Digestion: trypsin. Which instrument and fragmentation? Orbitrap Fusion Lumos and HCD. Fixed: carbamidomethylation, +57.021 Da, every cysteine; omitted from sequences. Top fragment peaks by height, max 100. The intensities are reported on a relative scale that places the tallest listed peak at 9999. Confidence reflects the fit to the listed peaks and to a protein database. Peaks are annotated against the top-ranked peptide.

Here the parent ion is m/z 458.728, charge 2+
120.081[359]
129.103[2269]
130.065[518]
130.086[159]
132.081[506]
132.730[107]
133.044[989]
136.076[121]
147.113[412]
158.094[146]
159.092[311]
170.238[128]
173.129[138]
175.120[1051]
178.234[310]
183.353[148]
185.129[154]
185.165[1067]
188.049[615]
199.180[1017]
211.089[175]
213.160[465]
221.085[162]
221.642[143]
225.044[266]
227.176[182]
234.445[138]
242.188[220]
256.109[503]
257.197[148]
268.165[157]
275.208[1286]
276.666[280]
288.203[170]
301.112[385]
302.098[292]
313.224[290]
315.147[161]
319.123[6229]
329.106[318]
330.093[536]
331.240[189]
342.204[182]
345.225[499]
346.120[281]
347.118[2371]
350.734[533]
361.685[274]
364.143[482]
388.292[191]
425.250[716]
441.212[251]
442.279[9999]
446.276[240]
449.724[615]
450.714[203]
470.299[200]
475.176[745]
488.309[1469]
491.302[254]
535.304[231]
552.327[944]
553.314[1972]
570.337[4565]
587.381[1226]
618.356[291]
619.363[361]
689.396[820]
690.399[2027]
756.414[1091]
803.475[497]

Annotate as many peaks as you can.
y1 175.120; y2 288.203; y3 345.225; y4 442.279; y4 2+ 221.642; y5 570.337; y6 756.414; b2 347.118; b3 475.176; y1-NH3 158.094; y4-NH3 425.250; y5-NH3 553.314; b2-H2O 329.106; a1 133.044; a2 319.123; precursor-H2O 2+ 449.724; internal PGI 268.165; internal WQ 315.147; imm W 159.092

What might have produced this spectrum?
CWQPGIR
Confidence in the match: confident, 99%